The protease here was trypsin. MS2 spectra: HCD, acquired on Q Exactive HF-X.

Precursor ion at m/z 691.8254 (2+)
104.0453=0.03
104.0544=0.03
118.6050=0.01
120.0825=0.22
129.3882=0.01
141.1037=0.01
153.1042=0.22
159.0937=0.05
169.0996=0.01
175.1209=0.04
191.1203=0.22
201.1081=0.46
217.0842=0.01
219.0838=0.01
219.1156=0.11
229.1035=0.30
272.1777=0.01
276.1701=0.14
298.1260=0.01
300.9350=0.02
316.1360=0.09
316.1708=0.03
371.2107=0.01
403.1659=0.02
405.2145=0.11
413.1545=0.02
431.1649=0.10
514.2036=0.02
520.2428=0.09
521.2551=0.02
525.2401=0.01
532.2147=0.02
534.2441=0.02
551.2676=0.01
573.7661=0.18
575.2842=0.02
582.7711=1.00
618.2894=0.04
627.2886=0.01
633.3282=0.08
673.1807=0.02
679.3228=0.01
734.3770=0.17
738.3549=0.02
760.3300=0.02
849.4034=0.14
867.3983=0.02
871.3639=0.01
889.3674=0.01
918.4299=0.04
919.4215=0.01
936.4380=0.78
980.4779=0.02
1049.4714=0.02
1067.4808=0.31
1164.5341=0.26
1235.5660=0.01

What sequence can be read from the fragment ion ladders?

A precursor at m/z 691.8254 with charge 2+ means a neutral mass of 1381.636 Da.

y series | from C-terminus | start H2O + H+ (19.018):
y1 175.1209: +156.1031 = R
y2 276.1701: +101.0492 = T
y3 405.2145: +129.0444 = E
y4 520.2428: +115.0283 = D
y5 633.3282: +113.0854 = L/I
y6 734.3770: +101.0488 = T
y7 849.4034: +115.0264 = D
y8 936.4380: +87.0346 = S
y9 1067.4808: +131.0428 = M
y10 1164.5341: +97.0533 = P
y11 1235.5660: +71.0319 = A
Taking the last y ion from MH+ leaves 147.08 = F

b ladder, read from the N-terminal end, beginning with a proton (1.007):
b2 219.1156: +218.1083 = a gap, perhaps A + F
b3 316.1708: +97.0552 = P
b5 534.2441: +218.0733 = a gap, perhaps A + M(+15.99), or M + S

Assigned peptide FAPMSDTIDETR, theoretical mass 1381.618 Da. These steps cannot tell L from I.

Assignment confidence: 0.99
Marked peaks: 582.77 -> y10++ | 936.44 -> y8 | 201.11 -> PM-CO internal | 1067.48 -> y9 | 229.10 -> PM internal | 1164.53 -> y10 | 120.08 -> imm. F | 191.12 -> a2 | 573.77 -> y10-H2O++ | 734.38 -> y6 | 849.40 -> y7 | 276.17 -> y2 | 219.12 -> b2 | 405.21 -> y3 | 431.16 -> PMSD internal | 520.24 -> y4 | 316.14 -> PMS internal | 633.33 -> y5 | 918.43 -> y8-H2O | 618.29 -> y11++ | 175.12 -> y1 | 316.17 -> b3 | 104.05 -> imm. M | 532.21 -> PMSDT internal | 1049.47 -> y9-H2O | 534.24 -> b5 | 219.08 -> MS internal | 1235.57 -> y11 | 169.10 -> AP internal | 141.10 -> AP-CO internal | 298.13 -> PMS-H2O internal | 217.08 -> DT internal | 525.24 -> y9-H2O++